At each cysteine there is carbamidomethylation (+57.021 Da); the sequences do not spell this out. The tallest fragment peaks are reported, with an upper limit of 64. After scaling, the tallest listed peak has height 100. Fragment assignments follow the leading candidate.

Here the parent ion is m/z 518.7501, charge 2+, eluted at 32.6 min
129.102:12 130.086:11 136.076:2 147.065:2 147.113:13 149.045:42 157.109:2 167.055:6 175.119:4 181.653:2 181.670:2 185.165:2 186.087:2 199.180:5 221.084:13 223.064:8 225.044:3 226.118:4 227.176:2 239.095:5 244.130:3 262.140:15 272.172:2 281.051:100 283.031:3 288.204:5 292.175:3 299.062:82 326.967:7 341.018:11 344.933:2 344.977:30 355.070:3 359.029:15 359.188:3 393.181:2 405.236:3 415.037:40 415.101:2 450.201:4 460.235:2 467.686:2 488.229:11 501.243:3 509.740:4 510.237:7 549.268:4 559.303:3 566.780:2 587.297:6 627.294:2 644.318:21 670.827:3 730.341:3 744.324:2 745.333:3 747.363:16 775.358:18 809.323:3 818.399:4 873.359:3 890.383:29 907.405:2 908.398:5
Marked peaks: 147.113 (y1), 262.140 (y2), 393.181 (y3), 450.201 (y4), 549.268 (y5), 359.188 (b3), 488.229 (b4), 587.297 (b5), 644.318 (b6), 775.358 (b7), 890.383 (b8), 129.102 (y1-H2O), 130.086 (y1-NH3), 244.130 (y2-H2O), 627.294 (b6-NH3), 873.359 (b8-NH3), 460.235 (a4), 559.303 (a5), 747.363 (a7), 509.740 (parent-H2O^2+), 510.237 (parent-NH3^2+)
Interpretation: RAMEVGMDK - 0.99
Chemical formula: C41H73N13O14S2
Calculated mass: 1035.4841 Da
Precursor mass error: +1.5 ppm
Bond coverage: 6 of 8
From protein: Chaperonin GroEL 1 (groEL1, P9WPE9)
Order not fixed by the main ion series: R1-M3

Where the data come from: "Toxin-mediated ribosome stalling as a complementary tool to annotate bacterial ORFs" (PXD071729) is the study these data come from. Sampled organism(s): Mycobacterium tuberculosis H37Rv. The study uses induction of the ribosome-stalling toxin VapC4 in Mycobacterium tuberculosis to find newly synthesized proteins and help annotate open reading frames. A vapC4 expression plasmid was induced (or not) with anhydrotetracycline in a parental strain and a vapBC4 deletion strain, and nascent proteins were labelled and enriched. Cleaved with trypsin. The spectra were recorded on Orbitrap Eclipse.